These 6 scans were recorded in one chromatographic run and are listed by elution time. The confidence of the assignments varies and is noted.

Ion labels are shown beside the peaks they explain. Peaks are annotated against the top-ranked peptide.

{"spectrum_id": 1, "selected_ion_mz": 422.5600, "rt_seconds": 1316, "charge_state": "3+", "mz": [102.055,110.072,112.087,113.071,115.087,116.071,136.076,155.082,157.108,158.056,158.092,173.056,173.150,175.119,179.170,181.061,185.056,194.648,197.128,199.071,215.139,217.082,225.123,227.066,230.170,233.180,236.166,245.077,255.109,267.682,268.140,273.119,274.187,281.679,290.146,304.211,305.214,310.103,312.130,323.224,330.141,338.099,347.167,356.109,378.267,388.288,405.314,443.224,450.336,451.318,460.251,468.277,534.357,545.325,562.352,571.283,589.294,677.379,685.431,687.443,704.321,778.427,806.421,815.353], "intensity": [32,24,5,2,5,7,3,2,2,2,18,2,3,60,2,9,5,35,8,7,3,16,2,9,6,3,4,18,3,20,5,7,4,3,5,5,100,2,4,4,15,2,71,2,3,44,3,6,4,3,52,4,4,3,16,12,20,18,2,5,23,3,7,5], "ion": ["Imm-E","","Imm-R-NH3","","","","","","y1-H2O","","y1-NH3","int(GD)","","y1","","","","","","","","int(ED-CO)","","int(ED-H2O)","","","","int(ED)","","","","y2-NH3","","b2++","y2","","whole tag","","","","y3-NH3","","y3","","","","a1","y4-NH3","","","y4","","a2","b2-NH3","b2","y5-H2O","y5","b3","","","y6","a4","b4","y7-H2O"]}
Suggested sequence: [+304.2071]-KEDELGDR (leaning, 80%); else K[+304.2071]EDELGDR (doubtful, 15%)

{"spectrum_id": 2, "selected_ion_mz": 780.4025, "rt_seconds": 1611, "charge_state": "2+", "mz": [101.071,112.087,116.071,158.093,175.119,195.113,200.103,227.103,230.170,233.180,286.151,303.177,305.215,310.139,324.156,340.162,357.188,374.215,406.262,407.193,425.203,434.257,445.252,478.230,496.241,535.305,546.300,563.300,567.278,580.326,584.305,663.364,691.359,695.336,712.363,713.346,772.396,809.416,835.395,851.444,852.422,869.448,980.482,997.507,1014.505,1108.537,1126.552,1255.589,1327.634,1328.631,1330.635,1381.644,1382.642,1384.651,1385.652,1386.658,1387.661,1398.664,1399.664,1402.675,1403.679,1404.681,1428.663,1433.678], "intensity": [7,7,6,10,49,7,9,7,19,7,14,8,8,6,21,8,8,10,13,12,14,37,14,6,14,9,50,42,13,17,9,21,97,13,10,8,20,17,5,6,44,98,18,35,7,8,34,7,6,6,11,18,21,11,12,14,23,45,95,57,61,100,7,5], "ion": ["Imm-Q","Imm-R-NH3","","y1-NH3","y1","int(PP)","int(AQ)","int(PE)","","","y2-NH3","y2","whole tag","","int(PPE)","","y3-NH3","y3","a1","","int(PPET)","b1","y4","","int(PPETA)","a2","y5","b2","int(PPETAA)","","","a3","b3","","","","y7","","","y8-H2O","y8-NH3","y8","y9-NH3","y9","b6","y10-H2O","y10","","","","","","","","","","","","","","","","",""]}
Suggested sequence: [+304.2071]-EEQPPETAAQR (confident, 99%)
Order not fixed by the main ion series: P5-E6

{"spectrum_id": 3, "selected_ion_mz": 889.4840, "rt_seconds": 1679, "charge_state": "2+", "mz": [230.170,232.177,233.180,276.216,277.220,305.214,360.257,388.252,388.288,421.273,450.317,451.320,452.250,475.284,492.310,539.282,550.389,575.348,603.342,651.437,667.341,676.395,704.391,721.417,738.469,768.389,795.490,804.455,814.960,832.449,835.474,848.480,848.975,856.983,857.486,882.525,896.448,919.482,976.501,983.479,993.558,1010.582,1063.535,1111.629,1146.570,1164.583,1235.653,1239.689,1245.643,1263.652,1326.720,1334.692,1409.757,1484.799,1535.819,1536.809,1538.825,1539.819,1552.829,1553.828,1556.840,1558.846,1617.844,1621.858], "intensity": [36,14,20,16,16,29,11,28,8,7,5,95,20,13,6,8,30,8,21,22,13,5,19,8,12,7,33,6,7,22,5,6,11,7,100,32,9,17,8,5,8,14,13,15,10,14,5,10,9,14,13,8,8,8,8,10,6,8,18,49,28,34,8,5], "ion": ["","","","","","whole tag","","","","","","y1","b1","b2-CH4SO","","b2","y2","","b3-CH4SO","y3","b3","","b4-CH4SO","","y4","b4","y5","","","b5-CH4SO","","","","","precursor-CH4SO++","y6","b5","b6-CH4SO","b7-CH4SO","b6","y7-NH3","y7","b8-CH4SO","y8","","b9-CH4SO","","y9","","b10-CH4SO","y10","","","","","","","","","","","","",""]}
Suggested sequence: [+304.2071]-M[+15.9949]SQTQSGSTVK[+304.2071] (confident, 99%)
Order not fixed by the main ion series: none

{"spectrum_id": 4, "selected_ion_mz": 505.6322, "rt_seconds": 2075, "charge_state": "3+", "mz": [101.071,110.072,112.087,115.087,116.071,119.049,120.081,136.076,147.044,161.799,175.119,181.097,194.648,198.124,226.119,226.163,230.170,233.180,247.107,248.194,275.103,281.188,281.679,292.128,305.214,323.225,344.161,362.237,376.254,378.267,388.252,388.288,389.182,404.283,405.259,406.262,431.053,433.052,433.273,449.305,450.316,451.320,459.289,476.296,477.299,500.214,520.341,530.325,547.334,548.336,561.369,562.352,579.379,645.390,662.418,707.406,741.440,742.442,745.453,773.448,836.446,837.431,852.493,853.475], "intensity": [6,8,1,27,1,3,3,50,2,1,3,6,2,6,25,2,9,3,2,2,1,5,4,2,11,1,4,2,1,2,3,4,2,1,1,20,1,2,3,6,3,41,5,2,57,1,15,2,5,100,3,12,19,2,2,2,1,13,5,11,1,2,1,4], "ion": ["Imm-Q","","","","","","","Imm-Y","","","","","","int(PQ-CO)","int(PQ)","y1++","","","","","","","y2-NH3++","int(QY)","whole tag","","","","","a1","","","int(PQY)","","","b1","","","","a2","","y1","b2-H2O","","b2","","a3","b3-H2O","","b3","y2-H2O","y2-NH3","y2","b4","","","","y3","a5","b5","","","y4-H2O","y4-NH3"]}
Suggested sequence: [+304.2071]-TAAPQYQK[+304.2071] (confident, 99%)
Order not fixed by the main ion series: none

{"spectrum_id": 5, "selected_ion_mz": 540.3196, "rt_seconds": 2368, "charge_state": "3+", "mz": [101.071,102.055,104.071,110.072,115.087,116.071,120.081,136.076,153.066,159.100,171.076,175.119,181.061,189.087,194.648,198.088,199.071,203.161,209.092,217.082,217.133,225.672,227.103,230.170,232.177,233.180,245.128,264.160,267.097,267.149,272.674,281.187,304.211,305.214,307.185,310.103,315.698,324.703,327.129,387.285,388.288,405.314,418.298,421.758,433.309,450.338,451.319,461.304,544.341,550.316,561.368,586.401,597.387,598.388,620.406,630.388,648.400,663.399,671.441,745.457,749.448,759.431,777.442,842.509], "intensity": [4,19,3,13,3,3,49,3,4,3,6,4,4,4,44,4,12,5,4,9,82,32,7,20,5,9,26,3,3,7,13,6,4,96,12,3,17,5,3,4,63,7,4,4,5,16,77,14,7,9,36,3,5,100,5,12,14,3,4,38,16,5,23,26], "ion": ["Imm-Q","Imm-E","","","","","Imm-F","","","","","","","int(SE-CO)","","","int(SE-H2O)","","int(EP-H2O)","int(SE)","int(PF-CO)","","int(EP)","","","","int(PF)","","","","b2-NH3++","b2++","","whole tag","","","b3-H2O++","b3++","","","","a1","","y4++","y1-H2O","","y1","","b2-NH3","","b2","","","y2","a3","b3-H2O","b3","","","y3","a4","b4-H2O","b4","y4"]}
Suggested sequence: K[+304.2071]QSEPFFK[+304.2071] (leaning, 80%); else [+304.2071]-KQSEPFFK[+304.2071] (doubtful, 10%)

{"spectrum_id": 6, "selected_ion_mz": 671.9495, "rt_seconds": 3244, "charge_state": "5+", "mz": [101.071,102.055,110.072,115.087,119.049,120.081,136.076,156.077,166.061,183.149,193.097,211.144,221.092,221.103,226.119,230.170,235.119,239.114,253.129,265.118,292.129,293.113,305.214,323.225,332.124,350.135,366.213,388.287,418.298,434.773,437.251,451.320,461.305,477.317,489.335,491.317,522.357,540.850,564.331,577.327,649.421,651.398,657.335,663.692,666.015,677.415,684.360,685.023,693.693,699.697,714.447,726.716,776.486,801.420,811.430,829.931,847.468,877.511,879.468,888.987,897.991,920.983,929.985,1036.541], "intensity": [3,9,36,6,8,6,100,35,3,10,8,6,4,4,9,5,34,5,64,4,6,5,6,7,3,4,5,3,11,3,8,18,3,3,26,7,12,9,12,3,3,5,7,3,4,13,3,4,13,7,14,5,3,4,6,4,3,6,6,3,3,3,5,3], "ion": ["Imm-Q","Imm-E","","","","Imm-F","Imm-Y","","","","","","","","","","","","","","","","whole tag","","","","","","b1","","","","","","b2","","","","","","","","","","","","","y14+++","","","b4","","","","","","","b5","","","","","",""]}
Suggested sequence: [+304.2071]-IAPQYYDM[+15.9949]SNFPQC[+57.0215]EAK[+304.2071]RQLDR via the M+1 peak (doubtful, 35%)

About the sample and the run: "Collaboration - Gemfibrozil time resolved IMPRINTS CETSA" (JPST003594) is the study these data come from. Taxonomy: Homo sapiens. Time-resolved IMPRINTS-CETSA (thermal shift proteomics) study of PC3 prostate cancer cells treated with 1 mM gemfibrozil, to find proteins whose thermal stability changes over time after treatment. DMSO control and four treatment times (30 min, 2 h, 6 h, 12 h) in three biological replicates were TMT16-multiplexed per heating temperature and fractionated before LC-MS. For digestion, trypsin was used. How were the spectra acquired? On Q Exactive, using HCD.